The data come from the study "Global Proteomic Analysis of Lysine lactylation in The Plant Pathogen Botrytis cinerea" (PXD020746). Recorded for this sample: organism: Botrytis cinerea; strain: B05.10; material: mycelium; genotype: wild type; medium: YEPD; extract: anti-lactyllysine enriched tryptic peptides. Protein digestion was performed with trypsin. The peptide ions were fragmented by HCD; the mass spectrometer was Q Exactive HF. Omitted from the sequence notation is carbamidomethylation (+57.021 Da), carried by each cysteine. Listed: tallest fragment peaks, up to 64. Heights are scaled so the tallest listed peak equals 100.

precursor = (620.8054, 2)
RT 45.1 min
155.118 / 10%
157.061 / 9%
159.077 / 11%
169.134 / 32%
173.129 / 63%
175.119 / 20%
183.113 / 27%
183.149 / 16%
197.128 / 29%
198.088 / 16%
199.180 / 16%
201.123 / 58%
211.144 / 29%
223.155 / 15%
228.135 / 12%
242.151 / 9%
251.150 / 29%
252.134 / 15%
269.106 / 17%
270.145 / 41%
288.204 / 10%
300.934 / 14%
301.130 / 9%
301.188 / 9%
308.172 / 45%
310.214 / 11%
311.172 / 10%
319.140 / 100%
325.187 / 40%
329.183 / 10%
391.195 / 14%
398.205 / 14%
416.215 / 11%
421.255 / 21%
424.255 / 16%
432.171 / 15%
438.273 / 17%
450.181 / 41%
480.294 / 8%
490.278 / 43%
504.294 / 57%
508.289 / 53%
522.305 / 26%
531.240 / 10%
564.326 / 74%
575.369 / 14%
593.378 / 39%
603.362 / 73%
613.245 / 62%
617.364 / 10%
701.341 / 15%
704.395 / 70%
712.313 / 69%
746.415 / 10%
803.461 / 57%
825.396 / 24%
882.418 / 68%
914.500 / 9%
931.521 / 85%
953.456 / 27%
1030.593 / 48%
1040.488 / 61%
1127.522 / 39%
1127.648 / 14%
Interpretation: LSSAGLVYMHY 0.99
PTMs: none
Calculated monoisotopic mass: 1239.5958 Da
Precursor mass error: +0.4 ppm
Measured neutral mass: 1239.596 Da
Peptide ends: one end was not made by the enzyme
Order not fixed by the main ion series: H10-Y11
Ion assignments: {"a2": 173.129, "b2-H2O": 183.113, "b2": 201.123, "internal AGL": 242.151, "b3-H2O": 270.145, "y2-H2O": 301.130, "y2": 319.140, "internal SAGL": 329.183, "b5-H2O": 398.205, "b5": 416.215, "y3-H2O": 432.171, "y3": 450.181, "internal VYMH": 531.240, "y4": 613.245, "y5": 712.313, "y6": 825.396, "y7": 882.418, "y8": 953.456, "y9": 1040.488, "y10": 1127.522}